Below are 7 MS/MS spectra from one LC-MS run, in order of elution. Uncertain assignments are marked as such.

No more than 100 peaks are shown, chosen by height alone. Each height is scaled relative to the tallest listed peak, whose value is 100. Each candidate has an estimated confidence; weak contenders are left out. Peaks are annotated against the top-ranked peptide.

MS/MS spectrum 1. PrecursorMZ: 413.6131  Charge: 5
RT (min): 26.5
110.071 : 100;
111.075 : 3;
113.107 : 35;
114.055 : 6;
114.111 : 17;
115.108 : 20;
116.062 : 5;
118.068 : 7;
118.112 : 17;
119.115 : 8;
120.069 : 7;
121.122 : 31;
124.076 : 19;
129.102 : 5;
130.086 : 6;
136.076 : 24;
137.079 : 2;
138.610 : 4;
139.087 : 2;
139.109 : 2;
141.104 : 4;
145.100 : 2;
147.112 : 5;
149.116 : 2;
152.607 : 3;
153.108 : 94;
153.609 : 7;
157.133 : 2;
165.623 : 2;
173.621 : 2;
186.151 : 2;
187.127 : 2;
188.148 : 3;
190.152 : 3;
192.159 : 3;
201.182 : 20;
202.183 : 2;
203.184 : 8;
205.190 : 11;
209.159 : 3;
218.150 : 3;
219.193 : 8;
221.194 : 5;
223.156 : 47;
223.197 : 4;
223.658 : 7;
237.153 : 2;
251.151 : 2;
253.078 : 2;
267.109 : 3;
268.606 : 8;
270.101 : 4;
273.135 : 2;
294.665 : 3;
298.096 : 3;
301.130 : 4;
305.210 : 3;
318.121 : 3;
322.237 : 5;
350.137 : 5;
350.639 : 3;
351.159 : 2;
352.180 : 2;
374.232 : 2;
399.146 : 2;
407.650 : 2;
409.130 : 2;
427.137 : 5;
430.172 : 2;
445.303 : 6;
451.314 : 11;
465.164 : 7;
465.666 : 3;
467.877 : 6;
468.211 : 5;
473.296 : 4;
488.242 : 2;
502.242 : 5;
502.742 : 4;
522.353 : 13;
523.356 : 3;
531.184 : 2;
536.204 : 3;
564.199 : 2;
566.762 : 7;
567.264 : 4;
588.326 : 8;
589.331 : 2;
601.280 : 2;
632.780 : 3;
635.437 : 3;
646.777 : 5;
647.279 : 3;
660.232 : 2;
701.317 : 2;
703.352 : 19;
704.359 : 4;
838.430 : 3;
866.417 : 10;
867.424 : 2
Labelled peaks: y1 +K[+304.2054] (451.314); y2 +A (522.353); y3 +L (635.437); b1 +[+304.2054]-S[-18.0106] (374.232); b2 +V (473.296); b3 +D (588.326); b4 +D (703.352); b5 +Y (866.417); b6 2+ +H (502.242); b7 2+ +E (566.762); b8 2+ +C[+57.0215] (646.777); a2 (445.303); HEC[+57.0215] internal (427.137); YHE internal (430.172); DDYH internal (531.184); HEC[+57.0215]H internal (564.199); immonium H (110.071); immonium Y (136.076); whole tag (305.210); reporter ion (113.107); reporter ion (114.111); reporter ion (115.108); reporter ion (118.112); reporter ion (119.115); reporter ion (121.122); immonium H M+1 (111.075); immonium Y M+1 (137.079); b6 2+ M+1 (502.742); y2 M+1 (523.356); b7 2+ M+1 (567.264); b3 M+1 (589.331); b8 2+ M+1 (647.279); b4 M+1 (704.359); b5 M+1 (867.424)
ID: [+304.2054]-S[-18.0106]VDDYHEC[+57.0215]HLAK[+304.2054], fairly high, 85% or [+304.2054]-SVD[-18.0106]DYHEC[+57.0215]HLAK[+304.2054], very low, 5%
The peaks do not settle the modification site.
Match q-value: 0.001
Residues whose order the peaks leave open: none

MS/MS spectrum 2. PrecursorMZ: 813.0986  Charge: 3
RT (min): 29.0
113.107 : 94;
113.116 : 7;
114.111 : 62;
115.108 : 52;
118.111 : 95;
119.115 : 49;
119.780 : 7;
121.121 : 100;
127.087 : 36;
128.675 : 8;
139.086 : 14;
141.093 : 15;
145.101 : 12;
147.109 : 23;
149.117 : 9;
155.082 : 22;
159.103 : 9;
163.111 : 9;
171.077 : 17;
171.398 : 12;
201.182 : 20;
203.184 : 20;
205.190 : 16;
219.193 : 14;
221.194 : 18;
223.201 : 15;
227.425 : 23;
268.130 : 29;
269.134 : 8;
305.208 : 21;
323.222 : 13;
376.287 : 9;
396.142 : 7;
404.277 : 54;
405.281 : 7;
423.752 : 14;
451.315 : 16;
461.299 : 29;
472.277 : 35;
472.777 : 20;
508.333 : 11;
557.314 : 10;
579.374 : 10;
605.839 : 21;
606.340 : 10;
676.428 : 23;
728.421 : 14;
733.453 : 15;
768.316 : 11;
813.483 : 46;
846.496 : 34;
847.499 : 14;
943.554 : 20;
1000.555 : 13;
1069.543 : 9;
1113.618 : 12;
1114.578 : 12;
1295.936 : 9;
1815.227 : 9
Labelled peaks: y1 +K[+304.2054] (451.315); y2 +G (508.333); y3 +A (579.374); y4 +P (676.428); y5 +G (733.453); y6 +P[+15.9949] (846.496); y6 2+ (423.752); y7 +P (943.554); y7 2+ (472.277); y8 +G (1000.555); y9 +P[+15.9949] (1113.618); y9 2+ (557.314); y10 2+ +P (605.839); b1 +[+304.2054]-V (404.277); b2 +G (461.299); b5 +PP[+15.9949]G (728.421); a1 (376.287); GP-CO internal (127.087); GP internal (155.082); P[+15.9949]G internal (171.077); GPP[+15.9949] internal (268.130); reporter ion (113.107); reporter ion (113.116); reporter ion (114.111); reporter ion (115.108); reporter ion (118.111); reporter ion (119.115); reporter ion (121.121); GPP[+15.9949] internal M+1 (269.134); b1 M+1 (405.281); y7 2+ M+1 (472.777); y10 2+ M+1 (606.340); y6 M+1 (847.499)
ID: [+304.2054]-VGPP[+15.9949]GP[+15.9949]SGNAGPP[+15.9949]GPP[+15.9949]GPAGK[+304.2054], medium, 65% or none of these, very low, 35%

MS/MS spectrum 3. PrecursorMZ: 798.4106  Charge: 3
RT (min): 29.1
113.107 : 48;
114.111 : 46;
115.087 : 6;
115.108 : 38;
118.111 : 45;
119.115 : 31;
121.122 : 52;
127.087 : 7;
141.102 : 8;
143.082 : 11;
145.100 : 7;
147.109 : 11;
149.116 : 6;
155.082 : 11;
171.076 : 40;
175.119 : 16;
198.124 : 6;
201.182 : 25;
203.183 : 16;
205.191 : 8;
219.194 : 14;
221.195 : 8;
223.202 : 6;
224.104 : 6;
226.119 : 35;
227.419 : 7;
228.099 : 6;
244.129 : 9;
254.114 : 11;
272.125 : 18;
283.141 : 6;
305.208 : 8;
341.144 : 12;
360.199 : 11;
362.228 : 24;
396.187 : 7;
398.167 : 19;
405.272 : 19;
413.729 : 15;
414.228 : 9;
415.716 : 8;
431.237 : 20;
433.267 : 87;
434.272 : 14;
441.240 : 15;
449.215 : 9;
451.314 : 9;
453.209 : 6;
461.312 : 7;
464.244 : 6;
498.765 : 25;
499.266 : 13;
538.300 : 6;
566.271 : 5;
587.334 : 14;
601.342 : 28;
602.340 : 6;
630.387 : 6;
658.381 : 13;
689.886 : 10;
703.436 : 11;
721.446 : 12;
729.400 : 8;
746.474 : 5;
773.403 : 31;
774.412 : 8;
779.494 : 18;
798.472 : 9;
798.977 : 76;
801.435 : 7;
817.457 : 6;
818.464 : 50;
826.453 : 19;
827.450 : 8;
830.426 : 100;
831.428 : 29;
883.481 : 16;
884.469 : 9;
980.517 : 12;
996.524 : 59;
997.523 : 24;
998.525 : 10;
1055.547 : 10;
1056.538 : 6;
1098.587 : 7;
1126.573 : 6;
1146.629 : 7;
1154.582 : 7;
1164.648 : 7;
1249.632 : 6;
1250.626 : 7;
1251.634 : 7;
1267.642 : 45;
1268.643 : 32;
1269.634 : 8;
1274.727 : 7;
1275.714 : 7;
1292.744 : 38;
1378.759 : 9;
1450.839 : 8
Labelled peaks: y1 +R (175.119); y3 +GQ (360.199); y4 +A (431.237); y6 +GI (601.342); y7 +Q (729.400); y8 +P (826.453); y8 2+ (413.729); y9 +G (883.481); y10 +P[+15.9949] (996.524); y10 2+ (498.765); y12 +GT (1154.582); y13 +P[+15.9949] (1267.642); b1 +[+304.2054]-G (362.228); b2 +A (433.267); b4 +PG (587.334); b5 +A (658.381); b6 +D (773.403); b7 +G (830.426); b10 +PAG (1055.547); b11 +A (1126.573); y13-H2O (1249.632); y13-NH3 (1250.626); b9-H2O (980.517); a2 (405.272); a5 (630.387); a11 (1098.587); PG-CO internal (127.087); P[+15.9949]G-CO internal (143.082); PG internal (155.082); P[+15.9949]G internal (171.076); PQ-CO internal (198.124); PQ internal (226.119); P[+15.9949]GT-H2O internal (254.114); P[+15.9949]GT internal (272.125); GPQ internal (283.141); PGAD internal (341.144); P[+15.9949]GPQ internal (396.187); PGADG internal (398.167); P[+15.9949]GPQG internal (453.209); reporter ion (113.107); reporter ion (114.111); reporter ion (115.108); reporter ion (118.111); reporter ion (119.115); reporter ion (121.122); y8 2+ M+1 (414.228); b2 M+1 (434.272); y10 2+ M+1 (499.266); y6 M+1 (602.340); b6 M+1 (774.412); y8 M+1 (827.450); b7 M+1 (831.428); y10 M+1 (997.523); y10 M+2 (998.525); y13-NH3 M+1 (1251.634); y13 M+1 (1268.643)
ID: [+304.2054]-GAPGADGPAGAP[+15.9949]GTP[+15.9949]GPQGIAGQR, fairly high, 90%
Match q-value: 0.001
Residues whose order the peaks leave open: P3-G4, P8-G10, G13-T14, G19-I20, G22-Q23

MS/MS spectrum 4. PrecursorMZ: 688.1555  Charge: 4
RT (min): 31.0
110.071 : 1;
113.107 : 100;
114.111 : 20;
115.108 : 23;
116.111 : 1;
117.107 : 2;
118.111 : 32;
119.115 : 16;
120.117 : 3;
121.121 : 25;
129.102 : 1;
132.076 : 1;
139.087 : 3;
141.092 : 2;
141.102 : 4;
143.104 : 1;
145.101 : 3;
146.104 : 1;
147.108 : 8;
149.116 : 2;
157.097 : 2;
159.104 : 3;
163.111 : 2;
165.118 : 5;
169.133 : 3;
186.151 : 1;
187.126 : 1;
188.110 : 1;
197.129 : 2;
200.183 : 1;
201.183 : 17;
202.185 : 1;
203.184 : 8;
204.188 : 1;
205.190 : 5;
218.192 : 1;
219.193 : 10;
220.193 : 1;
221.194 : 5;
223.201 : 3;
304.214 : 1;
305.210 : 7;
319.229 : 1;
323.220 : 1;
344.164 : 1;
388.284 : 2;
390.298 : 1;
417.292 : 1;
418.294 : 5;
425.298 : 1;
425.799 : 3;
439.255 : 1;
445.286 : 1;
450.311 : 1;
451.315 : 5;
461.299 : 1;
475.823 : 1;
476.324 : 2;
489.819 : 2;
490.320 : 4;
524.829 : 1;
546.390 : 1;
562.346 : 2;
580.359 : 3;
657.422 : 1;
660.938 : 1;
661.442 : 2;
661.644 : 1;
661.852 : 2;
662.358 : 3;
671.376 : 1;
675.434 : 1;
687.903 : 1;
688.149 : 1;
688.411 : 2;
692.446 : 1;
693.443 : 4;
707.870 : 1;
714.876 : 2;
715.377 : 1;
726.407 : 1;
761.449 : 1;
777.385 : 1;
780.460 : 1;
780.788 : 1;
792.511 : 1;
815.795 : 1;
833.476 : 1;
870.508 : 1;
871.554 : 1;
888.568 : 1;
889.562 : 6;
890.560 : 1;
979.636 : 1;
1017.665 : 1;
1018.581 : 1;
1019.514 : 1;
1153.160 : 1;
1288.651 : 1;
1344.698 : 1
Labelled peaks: y1 +K[+304.2054] (451.315); y2 +E (580.359); y3 +L (693.443); y4 +V (792.511); y5 +P (889.562); y5 2+ (445.286); y6 2+ +K[+304.2054] (661.442); b1 +[+304.2054]-L (418.294); b2 2+ +K[+304.2054] (425.799); b3 +E (979.636); b3 2+ (490.320); b6 2+ +C[+71.0371]C[+57.0215]D (714.876); y2-H2O (562.346); y3-H2O (675.434); y5-H2O (871.554); b2-NH3 2+ (417.292); a1 (390.298); prec 4+ (688.149); PVLE internal (439.255); whole tag (305.210); reporter ion (113.107); reporter ion (114.111); reporter ion (115.108); reporter ion (116.111); reporter ion (117.107); reporter ion (118.111); reporter ion (119.115); reporter ion (120.117); reporter ion (121.121); b6 2+ M+1 (715.377); y5 M+1 (890.560)
ID: [+304.2054]-LK[+304.2054]EC[+71.0371]C[+57.0215]DK[+304.2054]PVLEK[+304.2054], medium, 75% or none of these, very low, 25%

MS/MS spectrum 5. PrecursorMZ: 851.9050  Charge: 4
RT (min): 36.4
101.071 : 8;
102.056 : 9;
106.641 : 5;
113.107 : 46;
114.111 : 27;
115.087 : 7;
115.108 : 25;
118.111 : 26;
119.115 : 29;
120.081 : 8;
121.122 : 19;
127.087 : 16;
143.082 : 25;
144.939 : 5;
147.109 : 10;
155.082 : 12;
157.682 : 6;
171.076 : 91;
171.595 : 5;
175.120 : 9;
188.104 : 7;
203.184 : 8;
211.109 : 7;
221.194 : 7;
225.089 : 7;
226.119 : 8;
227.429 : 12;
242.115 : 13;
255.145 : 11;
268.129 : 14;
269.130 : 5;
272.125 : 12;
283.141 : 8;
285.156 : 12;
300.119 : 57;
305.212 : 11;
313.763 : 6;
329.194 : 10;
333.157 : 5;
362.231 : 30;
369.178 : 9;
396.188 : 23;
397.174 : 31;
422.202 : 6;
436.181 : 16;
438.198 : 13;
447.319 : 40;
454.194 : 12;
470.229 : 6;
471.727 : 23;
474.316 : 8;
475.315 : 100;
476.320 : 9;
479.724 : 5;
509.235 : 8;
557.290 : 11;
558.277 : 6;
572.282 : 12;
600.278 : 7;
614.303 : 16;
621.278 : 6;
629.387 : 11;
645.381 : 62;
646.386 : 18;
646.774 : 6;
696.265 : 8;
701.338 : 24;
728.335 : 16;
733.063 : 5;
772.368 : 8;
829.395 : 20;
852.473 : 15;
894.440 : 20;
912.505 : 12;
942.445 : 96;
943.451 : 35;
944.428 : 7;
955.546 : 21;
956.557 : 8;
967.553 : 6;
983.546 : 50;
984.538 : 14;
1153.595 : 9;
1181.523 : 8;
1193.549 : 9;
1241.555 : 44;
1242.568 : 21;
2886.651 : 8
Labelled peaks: y1 +R (175.120); y3 +GP (329.194); y5 +PM (557.290); y6 +G (614.303); y7 +S (701.338); y8 +A (772.368); y9 +G (829.395); y10 +P[+15.9949] (942.445); y10 2+ (471.727); y13 +P[+15.9949]GE (1241.555); y13 2+ (621.278); b1 +[+304.2054]-G (362.231); b2 +L (475.315); b4 +P[+15.9949]G (645.381); b7 +P[+15.9949]PG (912.505); b8 +A (983.546); b10 +P[+15.9949]G (1153.595); y2-NH3 (255.145); a2 (447.319); a8 (955.546); PG-CO internal (127.087); P[+15.9949]G-CO internal (143.082); PG internal (155.082); P[+15.9949]G internal (171.076); P[+15.9949]P internal (211.109); PQ internal (226.119); GAP[+15.9949] internal (242.115); GP[+15.9949]P internal (268.129); GPQ internal (283.141); P[+15.9949]GE internal (300.119); QGF internal (333.157); P[+15.9949]GPQ internal (396.188); P[+15.9949]GP[+15.9949]PG internal (438.198); P[+15.9949]GP[+15.9949]PGA internal (509.235); P[+15.9949]GPQGF internal (600.278); immonium Q (101.071); immonium E (102.056); whole tag (305.212); reporter ion (113.107); reporter ion (114.111); reporter ion (115.108); reporter ion (118.111); reporter ion (119.115); reporter ion (121.122); GP[+15.9949]P internal M+1 (269.130); b2 M+1 (476.320); b4 M+1 (646.386); y10 M+1 (943.451); a8 M+1 (956.557); y13 M+1 (1242.568)
ID: [+304.2054]-GLP[+15.9949]GP[+15.9949]PGAP[+15.9949]GPQGFQGPP[+15.9949]GEP[+15.9949]GEP[+15.9949]GASGPMGPR, very low, 20% or [+304.2054]-GLP[+15.9949]GPP[+15.9949]GAP[+15.9949]GP[+15.9949]QGFQGPPGEP[+15.9949]GEP[+15.9949]GASGPMGPR, very low, 15% or none of these, medium, 65%
The peaks do not settle the modification site.

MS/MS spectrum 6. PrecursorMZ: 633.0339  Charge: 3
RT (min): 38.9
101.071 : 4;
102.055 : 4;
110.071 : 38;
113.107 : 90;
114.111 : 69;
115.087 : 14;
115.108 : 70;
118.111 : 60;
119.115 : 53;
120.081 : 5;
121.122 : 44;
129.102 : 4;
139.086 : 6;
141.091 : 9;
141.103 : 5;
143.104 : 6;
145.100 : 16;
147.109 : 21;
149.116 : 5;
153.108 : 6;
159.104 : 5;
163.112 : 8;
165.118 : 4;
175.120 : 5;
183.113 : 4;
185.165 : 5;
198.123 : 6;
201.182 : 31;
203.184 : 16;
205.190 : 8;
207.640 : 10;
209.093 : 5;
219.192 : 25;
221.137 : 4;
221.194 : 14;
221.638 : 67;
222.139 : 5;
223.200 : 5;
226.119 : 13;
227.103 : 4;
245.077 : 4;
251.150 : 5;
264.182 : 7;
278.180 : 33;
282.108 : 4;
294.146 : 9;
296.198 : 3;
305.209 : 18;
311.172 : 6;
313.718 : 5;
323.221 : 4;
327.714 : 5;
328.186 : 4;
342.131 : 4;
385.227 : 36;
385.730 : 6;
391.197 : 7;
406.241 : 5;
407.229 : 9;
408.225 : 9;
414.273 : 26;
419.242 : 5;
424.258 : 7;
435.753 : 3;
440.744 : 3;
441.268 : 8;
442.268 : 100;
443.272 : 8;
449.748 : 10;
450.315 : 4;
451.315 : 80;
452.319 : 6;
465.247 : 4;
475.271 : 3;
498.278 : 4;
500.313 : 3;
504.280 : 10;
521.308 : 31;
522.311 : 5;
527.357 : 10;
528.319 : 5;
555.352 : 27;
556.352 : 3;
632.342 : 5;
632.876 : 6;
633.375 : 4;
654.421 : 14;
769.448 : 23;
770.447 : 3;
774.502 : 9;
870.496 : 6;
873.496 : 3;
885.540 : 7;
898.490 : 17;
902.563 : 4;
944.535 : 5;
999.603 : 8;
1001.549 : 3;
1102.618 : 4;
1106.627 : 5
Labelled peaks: y1 +K[+304.2054] (451.315); y4 +N[-17.0265]LI (774.502); y5 +Q (902.563); y6 +P (999.603); y6 2+ (500.313); b1 +[+304.2054]-H (442.268); b1 2+ (221.638); b2 +L (555.352); b2 2+ (278.180); b3 +V (654.421); b3 2+ (327.714); b4 +D (769.448); b4 2+ (385.227); b5 +E (898.490); b5 2+ (449.748); b6 2+ +P (498.278); y5-NH3 (885.540); b5-H2O 2+ (440.744); a1 (414.273); a2 (527.357); a5 (870.496); PQ-CO internal (198.123); EP-H2O internal (209.093); PQ internal (226.119); EP internal (227.103); DE internal (245.077); LVD internal (328.186); DEP internal (342.131); immonium Q (101.071); immonium E (102.055); immonium H (110.071); whole tag (305.209); reporter ion (113.107); reporter ion (114.111); reporter ion (115.108); reporter ion (118.111); reporter ion (119.115); reporter ion (121.122); b1 2+ M+1 (222.139); b4 2+ M+1 (385.730); b1 M+1 (443.272); y1 M+1 (452.319); b2 M+1 (556.352); b4 M+1 (770.447)
ID: [+304.2054]-HLVDEPQN[-17.0265]LIK[+304.2054], low, 50% or [+304.2054]-HLVDEPQ[-17.0265]NLIK[+304.2054], very low, 20% or none of these, very low, 30%
The peaks do not settle the modification site.

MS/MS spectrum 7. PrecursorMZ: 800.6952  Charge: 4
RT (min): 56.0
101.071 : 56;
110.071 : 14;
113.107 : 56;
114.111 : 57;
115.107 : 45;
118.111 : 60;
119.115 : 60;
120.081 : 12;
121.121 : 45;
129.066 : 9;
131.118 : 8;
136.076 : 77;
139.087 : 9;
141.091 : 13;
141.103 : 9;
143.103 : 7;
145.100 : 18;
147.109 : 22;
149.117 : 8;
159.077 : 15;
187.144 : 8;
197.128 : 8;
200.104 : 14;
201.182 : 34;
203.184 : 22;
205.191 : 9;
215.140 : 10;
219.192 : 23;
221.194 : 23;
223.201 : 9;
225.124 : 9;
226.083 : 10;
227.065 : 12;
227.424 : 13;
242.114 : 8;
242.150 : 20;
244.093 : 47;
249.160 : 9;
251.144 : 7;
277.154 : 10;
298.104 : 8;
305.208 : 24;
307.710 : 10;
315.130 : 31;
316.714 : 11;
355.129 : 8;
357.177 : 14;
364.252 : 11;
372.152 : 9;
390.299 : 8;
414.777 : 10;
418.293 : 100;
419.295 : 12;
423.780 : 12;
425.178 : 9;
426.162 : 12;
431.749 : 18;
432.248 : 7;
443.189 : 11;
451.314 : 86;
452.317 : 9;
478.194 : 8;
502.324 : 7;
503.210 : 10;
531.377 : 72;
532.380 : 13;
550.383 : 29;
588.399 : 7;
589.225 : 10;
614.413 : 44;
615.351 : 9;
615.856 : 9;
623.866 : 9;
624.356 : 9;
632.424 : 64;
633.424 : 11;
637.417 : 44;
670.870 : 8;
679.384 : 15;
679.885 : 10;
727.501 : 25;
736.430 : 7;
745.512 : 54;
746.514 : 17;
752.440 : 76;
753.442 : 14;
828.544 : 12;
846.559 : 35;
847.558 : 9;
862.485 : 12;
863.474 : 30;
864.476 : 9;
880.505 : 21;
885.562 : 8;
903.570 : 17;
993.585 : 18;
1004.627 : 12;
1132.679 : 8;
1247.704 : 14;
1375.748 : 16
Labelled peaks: y1 +K[+304.2054] (451.314); y2 +V (550.383); y3 +S (637.417); y4 +N[+0.9840] (752.440); y5 +Q (880.505); y6 +L (993.585); b1 +[+304.2054]-L (418.293); b2 +I (531.377); b3 +T (632.424); b4 +I (745.512); b5 +T (846.559); b6 +G (903.570); b7 +T (1004.627); b8 +Q (1132.679); b9 +D (1247.704); b10 +Q (1375.748); y5-H2O (862.485); y5-NH3 (863.474); y5-H2O 2+ (431.749); b3-H2O (614.413); b4-H2O (727.501); b5-H2O (828.544); b6-H2O (885.562); a1 (390.299); TG internal (159.077); AQ internal (200.104); QI internal (242.150); QD internal (244.093); YL-CO internal (249.160); YL internal (277.154); DQI internal (357.177); QDQ internal (372.152); immonium Q (101.071); immonium Y (136.076); whole tag (305.208); reporter ion (113.107); reporter ion (114.111); reporter ion (115.107); reporter ion (118.111); reporter ion (119.115); reporter ion (121.121); b1 M+1 (419.295); y5-H2O 2+ M+1 (432.248); y1 M+1 (452.317); b2 M+1 (532.380); b3 M+1 (633.424); b4 M+1 (746.514); y4 M+1 (753.442); b5 M+1 (847.558); y5-NH3 M+1 (864.476)
ID: [+304.2054]-LITITGTQDQIQNAQYLLQN[+0.9840]SVK[+304.2054] selected as M+1, fairly high, 90%
Residues whose order the peaks leave open: I11-L17

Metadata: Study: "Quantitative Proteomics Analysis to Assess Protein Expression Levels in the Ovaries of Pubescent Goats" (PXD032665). In terms of species, the sample is from Capra hircus. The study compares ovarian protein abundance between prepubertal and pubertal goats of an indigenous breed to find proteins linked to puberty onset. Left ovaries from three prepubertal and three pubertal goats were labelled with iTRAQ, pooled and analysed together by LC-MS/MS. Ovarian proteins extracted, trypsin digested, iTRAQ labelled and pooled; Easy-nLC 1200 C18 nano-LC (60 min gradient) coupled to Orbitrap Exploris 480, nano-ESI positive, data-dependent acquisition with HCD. Recorded for this sample: strain: Anhui white goat; material: ovary; itraq mix: prepubertal and pubertal ovaries. The proteins were cleaved with trypsin.